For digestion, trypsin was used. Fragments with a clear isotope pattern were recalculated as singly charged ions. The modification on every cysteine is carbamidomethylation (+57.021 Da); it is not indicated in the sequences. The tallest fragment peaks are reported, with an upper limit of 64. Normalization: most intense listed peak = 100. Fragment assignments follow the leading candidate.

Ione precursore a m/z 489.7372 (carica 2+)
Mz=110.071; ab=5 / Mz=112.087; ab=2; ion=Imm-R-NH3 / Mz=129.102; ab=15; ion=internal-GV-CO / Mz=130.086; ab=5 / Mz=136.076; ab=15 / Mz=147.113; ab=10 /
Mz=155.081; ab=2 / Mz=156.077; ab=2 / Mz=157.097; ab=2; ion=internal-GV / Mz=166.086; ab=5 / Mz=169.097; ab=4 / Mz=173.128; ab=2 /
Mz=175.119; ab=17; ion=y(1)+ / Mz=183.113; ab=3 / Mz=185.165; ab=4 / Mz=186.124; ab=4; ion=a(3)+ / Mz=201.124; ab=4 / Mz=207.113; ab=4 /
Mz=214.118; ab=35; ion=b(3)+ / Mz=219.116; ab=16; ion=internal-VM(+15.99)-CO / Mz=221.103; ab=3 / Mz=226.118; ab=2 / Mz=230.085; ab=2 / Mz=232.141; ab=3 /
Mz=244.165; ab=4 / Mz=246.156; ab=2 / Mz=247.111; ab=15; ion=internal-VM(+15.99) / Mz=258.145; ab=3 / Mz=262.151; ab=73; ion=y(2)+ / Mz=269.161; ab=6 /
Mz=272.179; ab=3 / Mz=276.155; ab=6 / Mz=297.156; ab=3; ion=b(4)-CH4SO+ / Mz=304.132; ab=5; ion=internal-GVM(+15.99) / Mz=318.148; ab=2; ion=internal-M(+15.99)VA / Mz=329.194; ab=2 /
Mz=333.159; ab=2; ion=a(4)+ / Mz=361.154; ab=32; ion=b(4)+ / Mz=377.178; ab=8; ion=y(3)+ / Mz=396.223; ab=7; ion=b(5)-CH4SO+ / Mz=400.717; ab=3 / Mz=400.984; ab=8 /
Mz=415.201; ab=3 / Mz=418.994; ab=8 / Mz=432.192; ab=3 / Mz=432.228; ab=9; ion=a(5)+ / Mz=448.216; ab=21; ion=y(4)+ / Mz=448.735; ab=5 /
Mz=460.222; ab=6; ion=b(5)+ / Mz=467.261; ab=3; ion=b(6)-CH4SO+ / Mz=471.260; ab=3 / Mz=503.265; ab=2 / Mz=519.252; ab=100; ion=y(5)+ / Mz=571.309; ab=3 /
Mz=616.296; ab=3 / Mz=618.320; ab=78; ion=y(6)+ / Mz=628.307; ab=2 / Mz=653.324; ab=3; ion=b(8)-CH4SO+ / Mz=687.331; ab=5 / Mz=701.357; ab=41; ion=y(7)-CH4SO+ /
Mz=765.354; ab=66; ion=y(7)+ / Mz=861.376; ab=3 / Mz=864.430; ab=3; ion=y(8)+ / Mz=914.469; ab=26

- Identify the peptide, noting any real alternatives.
  1) GGVM(+15.99)VAADSR (prob. 99%)

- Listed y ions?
  y1, y2, y3, y4, y5, y6, y7 and y8.

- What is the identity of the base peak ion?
  m/z 519.252 is due to y(5)+, that is, the last 5 residues (AADSR), charge 1+.